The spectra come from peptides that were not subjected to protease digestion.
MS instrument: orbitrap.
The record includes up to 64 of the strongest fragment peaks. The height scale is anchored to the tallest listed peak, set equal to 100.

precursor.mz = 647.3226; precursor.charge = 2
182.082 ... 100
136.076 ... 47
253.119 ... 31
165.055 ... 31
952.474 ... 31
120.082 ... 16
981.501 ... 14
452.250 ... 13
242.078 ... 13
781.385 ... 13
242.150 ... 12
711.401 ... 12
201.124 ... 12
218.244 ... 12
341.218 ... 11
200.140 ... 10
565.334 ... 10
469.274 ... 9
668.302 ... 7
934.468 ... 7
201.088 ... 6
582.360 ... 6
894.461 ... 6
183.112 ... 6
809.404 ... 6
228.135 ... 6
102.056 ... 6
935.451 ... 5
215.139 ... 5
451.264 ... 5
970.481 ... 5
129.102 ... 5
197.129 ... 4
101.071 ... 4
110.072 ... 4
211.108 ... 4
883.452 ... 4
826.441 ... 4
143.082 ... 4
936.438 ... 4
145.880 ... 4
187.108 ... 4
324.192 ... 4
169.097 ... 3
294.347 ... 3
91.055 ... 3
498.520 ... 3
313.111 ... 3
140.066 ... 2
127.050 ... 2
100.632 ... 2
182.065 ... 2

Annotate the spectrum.
  101.07 a1
  102.06 imm E
  136.08 imm Y
  143.08 internal AA
  182.08 y1
  200.14 a2
  211.11 b2-NH3
  228.14 b2
  242.15 internal IQ
  253.12 y2
  324.19 b3-NH3
  341.22 b3
  451.26 b4-H2O
  452.25 b4-NH3
  469.27 b4
  565.33 b5-NH3
  582.36 b5
  711.40 b6
  809.40 b7-NH3
  826.44 b7
  883.45 b8
  952.47 b9-H2O
  970.48 b9

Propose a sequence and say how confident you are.
QVIQLEDGSAAY
How sure: 99%
Could also be: none close

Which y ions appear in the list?
y1 and y2.

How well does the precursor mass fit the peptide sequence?
We calculate m/z 647.3197, so the error is +4.5 ppm.

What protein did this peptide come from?
Zinc finger protein 143 (ZNF143, P52747), residues 76 to 87.